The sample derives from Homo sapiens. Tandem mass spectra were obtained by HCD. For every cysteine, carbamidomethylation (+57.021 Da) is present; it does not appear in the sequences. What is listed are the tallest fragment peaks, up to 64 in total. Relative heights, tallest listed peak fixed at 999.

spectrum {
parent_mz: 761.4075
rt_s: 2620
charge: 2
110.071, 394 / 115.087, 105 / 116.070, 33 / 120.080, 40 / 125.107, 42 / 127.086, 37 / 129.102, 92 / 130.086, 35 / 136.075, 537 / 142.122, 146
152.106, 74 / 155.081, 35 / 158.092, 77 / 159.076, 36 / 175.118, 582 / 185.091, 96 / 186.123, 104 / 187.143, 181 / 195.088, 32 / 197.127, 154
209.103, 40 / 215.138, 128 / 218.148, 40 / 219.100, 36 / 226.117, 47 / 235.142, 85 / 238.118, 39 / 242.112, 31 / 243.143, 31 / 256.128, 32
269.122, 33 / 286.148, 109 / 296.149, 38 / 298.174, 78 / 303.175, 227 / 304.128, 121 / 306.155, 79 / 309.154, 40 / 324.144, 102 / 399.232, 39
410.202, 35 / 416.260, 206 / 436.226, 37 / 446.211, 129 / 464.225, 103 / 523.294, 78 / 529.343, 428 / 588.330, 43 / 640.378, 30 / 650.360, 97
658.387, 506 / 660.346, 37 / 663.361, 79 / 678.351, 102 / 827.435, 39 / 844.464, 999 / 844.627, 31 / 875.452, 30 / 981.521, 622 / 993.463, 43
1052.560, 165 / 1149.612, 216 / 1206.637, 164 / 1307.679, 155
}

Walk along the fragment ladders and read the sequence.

The precursor ion (m/z 761.4075, charge 2+) has a neutral mass of 1520.800 Da.

y series read C-terminus first; origin at water plus a proton (19.018):
y1 175.118: +156.100 = R
y2 303.175: +128.057 = Q
y3 416.260: +113.085 = L/I
y4 529.343: +113.083 = L/I
y5 658.387: +129.044 = E
y6 844.464: +186.077 = W
y7 981.521: +137.057 = H
y8 1052.560: +71.039 = A
y9 1149.612: +97.052 = P
y10 1206.637: +57.025 = G
y11 1307.679: +101.042 = T
What remains between the final y ion and the whole peptide (MH+)? 214.13 = perhaps L/I + T (order unknown)

Reading from the N-terminal end, the b series starts at a proton (1.007):
b2 215.138: +214.131 = perhaps L/I + T (order unknown)
b 678.351: +463.213 = unidentified residues

Sequence with mass gaps: <gap 214.131>TGPAHWELLQR. L = Leu or Ile.

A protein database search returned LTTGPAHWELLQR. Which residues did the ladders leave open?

LT weighs 214.132, for the gap of 214.131.
Whole peptide: calculated 1520.810 Da, measured 1520.800.

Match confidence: 0.99
What each peak is:
m/z 110.071: imm H
m/z 127.086: internal-GP-CO
m/z 155.081: internal-GP
m/z 158.092: y1-NH3
m/z 159.076: internal-TG
m/z 175.118: y1
m/z 187.143: a2
m/z 197.127: b2-H2O
m/z 209.103: internal-AH
m/z 215.138: b2
m/z 226.117: internal-GPA
m/z 238.118: internal-TGP-H2O
m/z 256.128: internal-TGP
m/z 286.148: y2-NH3
m/z 296.149: internal-HW-CO
m/z 298.174: b3-H2O
m/z 303.175: y2
m/z 306.155: internal-PAH
m/z 324.144: internal-HW
m/z 399.232: y3-NH3
m/z 416.260: y3
m/z 529.343: y4
m/z 640.378: y5-H2O
m/z 650.360: a7
m/z 658.387: y5
m/z 660.346: b7-H2O
m/z 678.351: b7
m/z 827.435: y6-NH3
m/z 844.464: y6
m/z 981.521: y7
m/z 1052.560: y8
m/z 1149.612: y9
m/z 1206.637: y10
m/z 1307.679: y11